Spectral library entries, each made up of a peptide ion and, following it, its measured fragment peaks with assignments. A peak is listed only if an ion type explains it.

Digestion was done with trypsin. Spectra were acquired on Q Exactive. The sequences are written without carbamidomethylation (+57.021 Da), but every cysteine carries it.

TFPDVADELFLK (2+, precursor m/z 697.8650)
- 120.081; 0.36 Imm-F
- 129.102; 0.11 y1-18
- 130.086; 0.06 y1-17
- 147.113; 0.11 y1
- 185.093; 0.17 internal PD-28
- 213.087; 0.54 internal PD
- 221.129; 1.00 a2
- 249.124; 0.09 b2
- 260.197; 0.10 y2
- 261.160; 0.04 internal LF
- 312.156; 0.20 internal PDV
- 316.115; 0.07 internal ADE
- 358.160; 0.07 internal DEL
- 360.159; 0.06 internal FPD
- 383.193; 0.09 internal PDVA
- 407.266; 0.16 y3
- 429.200; 0.06 internal ADEL
- 498.221; 0.14 internal PDVAD
- 505.232; 0.05 internal DELF
- 520.351; 0.13 y4
- 627.261; 0.11 internal PDVADE
- 649.394; 0.17 y5
- 764.420; 0.24 y6
- 835.458; 0.56 y7
- 934.527; 0.49 y8
- 1049.553; 0.63 y9
- 1146.605; 0.82 y10
Conf.: very strong, 99%

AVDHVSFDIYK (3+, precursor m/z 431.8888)
- 110.072; 0.71 Imm-H
- 120.081; 1.00 Imm-F
- 129.102; 0.55 y1-18
- 130.086; 0.42 y1-17
- 136.076; 0.81 Imm-Y
- 143.118; 0.54 a2
- 147.113; 0.61 y1
- 171.112; 0.07 b2
- 187.109; 0.05 internal VS
- 201.124; 0.17 internal DI-28
- 209.140; 0.06 internal HV-28
- 225.100; 0.22 internal DH-28
- 229.118; 0.05 internal DI
- 237.134; 0.07 internal HV
- 253.093; 0.71 internal DH
- 258.146; 0.07 a3
- 310.176; 0.43 y2
- 350.135; 0.20 internal SFD
- 352.162; 0.42 internal VDH
- 463.220; 0.07 internal SFDI
- 504.760; 0.05 y8^2
- 772.385; 0.18 y6
Conf.: very strong, 98%

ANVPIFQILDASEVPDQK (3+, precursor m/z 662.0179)
- 147.113; 0.31 y1
- 169.061; 0.13 b2-17
- 186.088; 0.62 b2
- 257.161; 0.14 a3
- 258.145; 0.17 y2-17
- 275.172; 0.20 y2
- 285.156; 0.09 b3
- 341.146; 0.08 internal PDQ
- 358.213; 0.07 internal PIF
- 486.272; 0.19 internal PIFQ
- 487.251; 1.00 y4
- 586.319; 0.22 y5
- 599.357; 0.15 internal PIFQI
- 802.395; 0.14 y7
- 873.428; 0.09 y8
- 988.459; 0.19 y9
Conf.: very strong, 99%

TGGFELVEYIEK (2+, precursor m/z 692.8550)
- 120.081; 1.00 Imm-F
- 129.102; 0.61 y1-18
- 130.087; 0.46 y1-17
- 136.076; 0.37 Imm-Y
- 147.113; 0.42 y1
- 159.076; 0.18 b2
- 216.098; 0.22 b3
- 258.145; 0.30 y2-18
- 276.156; 0.33 y2
- 371.229; 0.53 y3-18
- 389.239; 0.30 y3
- 552.305; 0.11 y4
- 681.344; 0.10 y5
- 780.408; 0.13 y6
- 893.496; 0.22 y7
Conf.: very strong, 99%

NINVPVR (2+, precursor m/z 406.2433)
- 112.086; 0.02 Imm-R-17
- 158.092; 0.09 y1-17
- 169.133; 0.13 internal VP-28
- 175.118; 0.50 y1
- 197.128; 0.16 internal VP
- 200.139; 1.00 a2
- 211.107; 0.04 b2-17
- 228.134; 0.14 b2
- 257.159; 0.03 y2-17
- 274.186; 0.03 y2
- 342.176; 0.04 b3
- 354.213; 0.40 y3-17
- 371.238; 0.59 y3
- 470.306; 0.18 y4
- 567.324; 0.18 y5-17
- 584.350; 1.00 y5
Conf.: very strong, 99%

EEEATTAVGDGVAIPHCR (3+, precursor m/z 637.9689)
- 143.118; 0.02 internal AV-28
- 145.097; 0.02 internal AT-28
- 157.097; 0.02 internal VG
- 171.113; 0.01 internal AV
- 173.092; 0.05 internal AT
- 175.119; 0.02 y1
- 183.077; 0.01 internal EA-18
- 201.088; 0.03 internal EA
- 228.134; 0.02 internal AVG
- 231.098; 0.07 a2
- 235.119; 0.02 internal PH
- 236.609; 0.02 y3^2
- 241.082; 0.15 b2-18
- 256.130; 0.05 internal ATT-18
- 259.093; 0.05 b2
- 272.125; 0.02 internal VGD
- 274.140; 0.02 internal ATT
- 329.146; 0.02 internal VGDG
- 335.150; 0.03 y2
- 343.161; 0.02 internal AVGD
- 370.125; 0.10 b3-18
- 388.136; 0.02 b3
- 441.163; 0.03 b4-18
- 472.210; 0.05 y3
- 542.211; 0.02 b5-18
- 552.236; 0.07 y4-17
- 569.262; 1.00 y4
- 682.348; 0.13 y5
- 736.361; 0.02 y6-17
- 753.384; 0.41 y6
- 852.454; 0.03 y7
- 909.474; 0.18 y8
- 1081.524; 0.36 y10
- 1180.589; 0.10 y11
- 1251.626; 0.03 y12
Conf.: very strong, 99%